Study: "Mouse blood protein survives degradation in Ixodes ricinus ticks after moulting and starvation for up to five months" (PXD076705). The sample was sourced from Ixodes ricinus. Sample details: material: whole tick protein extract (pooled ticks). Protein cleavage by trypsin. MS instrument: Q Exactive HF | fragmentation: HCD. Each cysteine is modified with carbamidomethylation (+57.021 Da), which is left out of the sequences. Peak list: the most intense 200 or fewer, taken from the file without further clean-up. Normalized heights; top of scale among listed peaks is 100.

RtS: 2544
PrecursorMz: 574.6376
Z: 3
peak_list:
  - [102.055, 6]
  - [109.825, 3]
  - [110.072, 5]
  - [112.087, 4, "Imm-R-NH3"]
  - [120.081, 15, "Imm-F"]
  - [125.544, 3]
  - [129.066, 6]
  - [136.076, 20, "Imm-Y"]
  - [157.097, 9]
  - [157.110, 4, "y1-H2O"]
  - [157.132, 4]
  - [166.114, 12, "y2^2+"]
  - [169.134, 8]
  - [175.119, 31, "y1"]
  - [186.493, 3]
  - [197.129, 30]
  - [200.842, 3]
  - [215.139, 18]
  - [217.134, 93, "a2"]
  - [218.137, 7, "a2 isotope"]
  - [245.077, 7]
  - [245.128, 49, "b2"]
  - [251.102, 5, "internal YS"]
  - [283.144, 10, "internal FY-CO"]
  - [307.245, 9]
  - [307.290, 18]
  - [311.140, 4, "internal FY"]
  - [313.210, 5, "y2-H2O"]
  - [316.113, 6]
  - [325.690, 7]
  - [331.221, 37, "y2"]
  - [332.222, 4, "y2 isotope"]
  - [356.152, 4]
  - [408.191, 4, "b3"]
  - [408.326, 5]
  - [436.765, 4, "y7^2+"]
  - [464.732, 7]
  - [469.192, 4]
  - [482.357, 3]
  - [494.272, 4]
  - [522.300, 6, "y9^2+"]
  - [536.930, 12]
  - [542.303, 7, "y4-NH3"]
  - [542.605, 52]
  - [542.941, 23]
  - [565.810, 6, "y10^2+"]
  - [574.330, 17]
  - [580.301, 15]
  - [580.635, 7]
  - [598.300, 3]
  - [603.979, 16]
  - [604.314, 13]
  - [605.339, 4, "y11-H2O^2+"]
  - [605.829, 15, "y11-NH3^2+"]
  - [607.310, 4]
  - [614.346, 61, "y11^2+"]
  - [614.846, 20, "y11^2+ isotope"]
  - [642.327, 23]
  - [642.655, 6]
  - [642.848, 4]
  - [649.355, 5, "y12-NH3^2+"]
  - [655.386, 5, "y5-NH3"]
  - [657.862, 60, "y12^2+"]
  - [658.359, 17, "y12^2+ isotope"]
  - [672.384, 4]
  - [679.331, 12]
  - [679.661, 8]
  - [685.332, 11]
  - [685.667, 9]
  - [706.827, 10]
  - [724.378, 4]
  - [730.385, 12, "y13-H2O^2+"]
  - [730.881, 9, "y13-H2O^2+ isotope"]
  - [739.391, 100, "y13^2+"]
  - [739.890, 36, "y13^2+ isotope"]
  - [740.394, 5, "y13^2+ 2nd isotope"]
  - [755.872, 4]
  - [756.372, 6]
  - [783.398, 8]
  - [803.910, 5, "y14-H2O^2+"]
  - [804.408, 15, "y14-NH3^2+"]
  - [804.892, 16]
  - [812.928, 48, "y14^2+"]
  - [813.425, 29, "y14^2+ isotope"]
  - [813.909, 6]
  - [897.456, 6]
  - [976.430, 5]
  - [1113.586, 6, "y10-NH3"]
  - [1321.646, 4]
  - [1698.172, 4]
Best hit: PFYSPSGNSLLIDRR (99%)
PTMs: none
Molecular formula: C77H120N22O23
Calculated monoisotopic mass: 1720.8897 Da
Error: +0.8 ppm
Matched intensity: 62%
Backbone bonds with an ion: 9 of 14
Measured neutral mass: 1720.891 Da
Residues the ladder does not order: G7-N8, S9-D13